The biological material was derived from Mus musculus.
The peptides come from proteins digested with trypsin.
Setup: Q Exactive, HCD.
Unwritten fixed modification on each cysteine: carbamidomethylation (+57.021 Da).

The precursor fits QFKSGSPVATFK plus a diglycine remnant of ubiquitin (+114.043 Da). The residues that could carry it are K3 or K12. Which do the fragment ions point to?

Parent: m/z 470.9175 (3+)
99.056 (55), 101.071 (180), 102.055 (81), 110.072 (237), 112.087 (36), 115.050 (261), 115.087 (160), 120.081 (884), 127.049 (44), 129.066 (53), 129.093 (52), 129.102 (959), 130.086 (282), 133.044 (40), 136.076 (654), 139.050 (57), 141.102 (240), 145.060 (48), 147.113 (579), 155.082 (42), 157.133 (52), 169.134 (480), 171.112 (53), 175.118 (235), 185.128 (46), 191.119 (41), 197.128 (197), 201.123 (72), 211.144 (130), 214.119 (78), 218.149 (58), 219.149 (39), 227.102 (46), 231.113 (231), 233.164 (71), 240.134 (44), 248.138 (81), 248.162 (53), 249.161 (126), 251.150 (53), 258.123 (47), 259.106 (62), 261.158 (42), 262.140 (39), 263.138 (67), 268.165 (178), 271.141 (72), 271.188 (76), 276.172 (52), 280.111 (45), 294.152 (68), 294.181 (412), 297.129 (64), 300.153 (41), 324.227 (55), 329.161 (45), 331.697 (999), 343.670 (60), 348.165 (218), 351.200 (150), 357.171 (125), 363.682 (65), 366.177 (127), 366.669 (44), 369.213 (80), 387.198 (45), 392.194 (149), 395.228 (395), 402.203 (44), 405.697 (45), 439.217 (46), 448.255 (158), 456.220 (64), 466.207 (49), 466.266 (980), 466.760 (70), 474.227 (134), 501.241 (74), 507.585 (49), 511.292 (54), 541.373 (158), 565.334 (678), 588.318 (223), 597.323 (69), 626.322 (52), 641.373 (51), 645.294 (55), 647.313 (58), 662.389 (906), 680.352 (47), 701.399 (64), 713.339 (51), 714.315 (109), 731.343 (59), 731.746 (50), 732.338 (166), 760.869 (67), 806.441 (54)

K3 fits y6++ at 331.697, y4 at 466.266 and y6 at 662.389; the alternative, K12, fails to. The modified site is K3, giving QFK[GG]SGSPVATFK.

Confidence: very strong, 99%
Annotation: y6++ 331.697, y4 466.266, y1-H2O 129.102, y6 662.389, immonium F 120.081, y5 565.334, y1 147.113, int(PV-CO) 169.134, y2 294.181, y3 395.228, y1-NH3 130.086, int(PV) 197.128, a1 101.071, int(PVA) 268.165, b6-NH3 732.338, y4-H2O 448.255, int(K[GG]SGS) 474.227, b6-H2O++ 366.177, a2 248.138, int(PVAT) 369.213, b3-NH3 501.241, b4-H2O++ 294.152, b2-NH3 259.106, b6-H2O 731.343, b5-NH3 645.294, y8 806.441, int(VA) 171.112, y2-H2O 276.172, int(SG) 145.060, b2-H2O 258.123, int(K[GG]SG) 387.198, b6-NH3++ 366.669, int(SG-H2O) 127.049